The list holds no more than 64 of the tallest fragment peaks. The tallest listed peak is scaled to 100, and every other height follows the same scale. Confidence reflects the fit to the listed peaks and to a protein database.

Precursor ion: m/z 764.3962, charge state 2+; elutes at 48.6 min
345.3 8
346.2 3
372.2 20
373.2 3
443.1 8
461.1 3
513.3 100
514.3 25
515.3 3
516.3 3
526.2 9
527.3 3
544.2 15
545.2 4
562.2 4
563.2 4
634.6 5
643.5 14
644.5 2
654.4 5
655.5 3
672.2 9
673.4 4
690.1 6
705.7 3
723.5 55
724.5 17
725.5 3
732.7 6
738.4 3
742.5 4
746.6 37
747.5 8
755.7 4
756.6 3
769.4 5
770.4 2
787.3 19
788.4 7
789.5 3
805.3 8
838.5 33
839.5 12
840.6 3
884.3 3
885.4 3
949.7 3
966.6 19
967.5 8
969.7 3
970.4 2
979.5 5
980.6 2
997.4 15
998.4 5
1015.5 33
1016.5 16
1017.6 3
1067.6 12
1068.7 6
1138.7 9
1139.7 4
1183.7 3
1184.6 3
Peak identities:
- 345.3: y3
- 513.3: y5
- 514.3: y5+i
- 544.2: b5-H2O
- 545.2: b5-H2O+i
- 562.2: b5
- 643.5: y12^2
- 672.2: b6-H2O
- 723.5: y7
- 724.5: y7+i
- 787.3: b7-H2O
- 805.3: b7
- 838.5: y8
- 839.5: y8+i
- 884.3: b8-H2O
- 885.4: b8-NH3
- 966.6: y9
- 967.5: y9+i
- 997.4: b9-H2O
- 1015.5: b9
- 1016.5: b9+i
- 1067.6: y10
- 1068.7: y10+i
- 1183.7: b11
Best candidate: EIMSTQDPIPAGLR (prob. 99%)
PTMs: none; Molecular formula: C65H110N18O22S; Monoisotopic mass: 1526.7763 Da; Cleavages seen: 7 of 13; Observed mass: 1526.778 Da

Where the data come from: Sample source (organism): Granulicella sp. Sample details: strain: 5B5; genome: CP046444; material: cells (cytosolic protein extract); time: day 4 of growth; medium: PSYL5 medium. The digest was prepared with trypsin. Instrument: LTQ Orbitrap Velos; fragmentation: CID. Fragment masses are of low resolution, good to about 0.5 m/z.